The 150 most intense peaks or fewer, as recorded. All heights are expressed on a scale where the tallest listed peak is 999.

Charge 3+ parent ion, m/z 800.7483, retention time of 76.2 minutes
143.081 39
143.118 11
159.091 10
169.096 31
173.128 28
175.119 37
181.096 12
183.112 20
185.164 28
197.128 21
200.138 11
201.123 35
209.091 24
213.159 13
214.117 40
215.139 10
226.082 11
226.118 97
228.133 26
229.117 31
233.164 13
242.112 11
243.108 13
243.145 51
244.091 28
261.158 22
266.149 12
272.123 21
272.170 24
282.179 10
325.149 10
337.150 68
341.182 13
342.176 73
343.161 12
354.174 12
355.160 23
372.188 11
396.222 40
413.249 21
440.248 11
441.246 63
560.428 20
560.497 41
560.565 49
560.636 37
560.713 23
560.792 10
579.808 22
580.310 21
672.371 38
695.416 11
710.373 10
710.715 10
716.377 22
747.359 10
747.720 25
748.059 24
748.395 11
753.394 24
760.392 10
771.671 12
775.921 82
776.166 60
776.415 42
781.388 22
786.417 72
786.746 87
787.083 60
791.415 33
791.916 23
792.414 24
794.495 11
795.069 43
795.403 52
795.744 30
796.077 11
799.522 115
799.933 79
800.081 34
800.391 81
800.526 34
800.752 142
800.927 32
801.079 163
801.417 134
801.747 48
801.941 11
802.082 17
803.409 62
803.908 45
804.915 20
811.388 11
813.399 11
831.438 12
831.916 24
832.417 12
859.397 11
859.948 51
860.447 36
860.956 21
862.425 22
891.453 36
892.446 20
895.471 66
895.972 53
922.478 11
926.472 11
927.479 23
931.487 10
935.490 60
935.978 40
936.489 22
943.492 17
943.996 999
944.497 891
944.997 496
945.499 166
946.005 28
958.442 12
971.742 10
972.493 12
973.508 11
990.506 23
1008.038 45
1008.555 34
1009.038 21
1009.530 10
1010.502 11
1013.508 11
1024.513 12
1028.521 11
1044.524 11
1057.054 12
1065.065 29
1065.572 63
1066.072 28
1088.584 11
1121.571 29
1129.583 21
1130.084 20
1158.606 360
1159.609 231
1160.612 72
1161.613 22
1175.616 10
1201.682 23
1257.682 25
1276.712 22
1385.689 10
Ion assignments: 175.119 (y1) | 272.170 (y2) | 716.377 (y11^2) | 803.409 (y13^2) | 859.948 (y14^2) | 895.471 (y15^2) | 943.996 (y16^2) | 1008.038 (y17^2) | 1065.065 (y18^2) | 710.373 (y18^3) | 1129.583 (y19^2) | 753.394 (y19^3) | 143.081 (b1) | 272.123 (b2) | 935.490 (y16-NH3^2) | 795.069 (precursor-NH3^3) | 800.752 (precursor^3) | 282.179 (internal PAL) | 354.174 (internal ENK-H2O) | 372.188 (internal ENK) | 795.403 (precursor-NH3^3 M+1) | 795.744 (precursor-NH3^3 M+2) | 796.077 (precursor-NH3^3 M+3) | 803.908 (y13^2 M+1) | 860.447 (y14^2 M+1) | 895.972 (y15^2 M+1) | 944.497 (y16^2 M+1) | 944.997 (y16^2 M+2) | 945.499 (y16^2 M+3) | 1065.572 (y18^2 M+1) | 1066.072 (y18^2 M+2) | 1130.084 (y19^2 M+1)
Candidates, best first: {"(carb)-VENKPALSSNEQLC(cam)FLVRPR": "high"}
Formula: C103H170N32O32S
Theoretical neutral mass: 2399.2380 Da
Precursor mass error: -6.2 ppm
Matched intensity: 48%
Bond coverage: 10 of 19

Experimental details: The sample is from Homo sapiens. Sample details: strain: NB4; material: cells; medium: RPMI-1640; method: label-free nanoLC-MS/MS, Q Exactive, Top10 HCD. Digestion of the proteins employed trypsin. Tandem mass spectra were obtained by HCD.